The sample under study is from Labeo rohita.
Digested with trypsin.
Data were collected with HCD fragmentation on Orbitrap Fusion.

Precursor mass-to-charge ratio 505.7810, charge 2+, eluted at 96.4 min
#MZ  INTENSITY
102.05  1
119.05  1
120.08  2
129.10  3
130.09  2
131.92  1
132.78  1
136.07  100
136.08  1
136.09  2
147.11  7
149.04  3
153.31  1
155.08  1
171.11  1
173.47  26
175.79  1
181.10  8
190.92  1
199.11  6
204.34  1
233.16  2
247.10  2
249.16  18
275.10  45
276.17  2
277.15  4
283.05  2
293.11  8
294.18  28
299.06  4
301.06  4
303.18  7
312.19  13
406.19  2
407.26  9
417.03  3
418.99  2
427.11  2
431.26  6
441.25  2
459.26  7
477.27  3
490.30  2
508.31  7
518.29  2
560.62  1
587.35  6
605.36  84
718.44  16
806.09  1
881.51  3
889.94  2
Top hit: [Acetyl]-SYLPTLFK (99%)
Mods: acetylation on the N-terminus | Chemical formula: C50H75N9O13 | Precursor mass error: -1.0 ppm | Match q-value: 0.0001
Fragment matches: 147.11 (y1), 294.18 (y2), 407.26 (y3), 508.31 (y4), 605.36 (y5), 303.18 (y5^2+), 718.44 (y6), 881.51 (y7), 293.11 (b2), 406.19 (b3), 129.10 (y1-H2O), 130.09 (y1-NH3), 276.17 (y2-H2O), 277.15 (y2-NH3), 490.30 (y4-H2O), 587.35 (y5-H2O), 275.10 (b2-H2O), 102.05 (a1), 171.11 (internal PT-CO), 181.10 (internal PT-H2O), 199.11 (internal PT), 312.19 (internal LPT), 459.26 (internal PTLF), 120.08 (immonium F), 136.07 (immonium Y)